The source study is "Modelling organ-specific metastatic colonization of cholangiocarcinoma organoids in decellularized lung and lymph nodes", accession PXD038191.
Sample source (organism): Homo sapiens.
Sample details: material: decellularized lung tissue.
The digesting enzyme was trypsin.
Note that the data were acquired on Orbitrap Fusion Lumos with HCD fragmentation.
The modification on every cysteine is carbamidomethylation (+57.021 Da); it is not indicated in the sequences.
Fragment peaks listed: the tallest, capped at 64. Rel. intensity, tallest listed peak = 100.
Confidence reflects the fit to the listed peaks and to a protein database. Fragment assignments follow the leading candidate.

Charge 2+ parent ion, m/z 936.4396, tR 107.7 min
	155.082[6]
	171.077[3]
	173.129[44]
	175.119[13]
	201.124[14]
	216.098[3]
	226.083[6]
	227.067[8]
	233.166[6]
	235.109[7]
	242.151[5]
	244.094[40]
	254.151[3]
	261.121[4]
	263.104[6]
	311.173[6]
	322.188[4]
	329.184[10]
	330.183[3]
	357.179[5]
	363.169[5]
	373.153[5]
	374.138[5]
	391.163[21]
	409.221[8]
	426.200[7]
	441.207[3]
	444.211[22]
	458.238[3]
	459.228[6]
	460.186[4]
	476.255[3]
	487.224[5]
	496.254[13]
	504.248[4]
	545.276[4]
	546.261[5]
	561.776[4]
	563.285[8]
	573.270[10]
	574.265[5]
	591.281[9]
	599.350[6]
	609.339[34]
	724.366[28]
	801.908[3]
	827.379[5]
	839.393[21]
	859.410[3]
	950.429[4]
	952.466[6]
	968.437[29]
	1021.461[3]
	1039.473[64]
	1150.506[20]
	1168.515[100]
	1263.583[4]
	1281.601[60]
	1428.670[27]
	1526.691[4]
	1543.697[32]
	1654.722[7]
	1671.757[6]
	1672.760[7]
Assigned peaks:
y1 +R: 175.119
y2 +F: 322.188
y3 +S: 409.221
y4 +S: 496.254
y5 +L: 609.339
y6 +D: 724.366
y7 +D: 839.393
y8 +E: 968.437
y9 +A: 1039.473
y10 +E: 1168.515
y11 +I: 1281.601
y12 +F: 1428.670
y13 +D: 1543.697
y14 +Q: 1671.757
b2 +SI: 201.124
b3 +Q: 329.184
b4 +D: 444.211
b5 +F: 591.281
y8-H2O: 950.429
y9-H2O: 1021.461
y10-H2O: 1150.506
y11-H2O: 1263.583
y14-NH3: 1654.722
y14-H2O++: 827.379
b3-H2O: 311.173
b4-H2O: 426.200
b5-H2O: 573.270
a2: 173.129
a5: 563.285
int. QD-CO: 216.098
int. SF: 235.109
int. IQ: 242.151
int. QD: 244.094
int. DF: 263.104
int. IQD: 357.179
int. QDF: 391.163
int. IQDF: 504.248
y14 isotope: 1672.760
Candidate sequences:
#1 SIQDFIEAEDDLSSFR | 99%
Mods: none
Calculated monoisotopic mass: 1870.8585 Da
Intensity explained: 86%
Bonds covered: 14 of 15
Source protein: Periostin (POSTN, Q15063)
Observed mass: 1870.865 Da
Peptide ends: one end was not made by the enzyme
Residues whose order the peaks leave open: S1-I2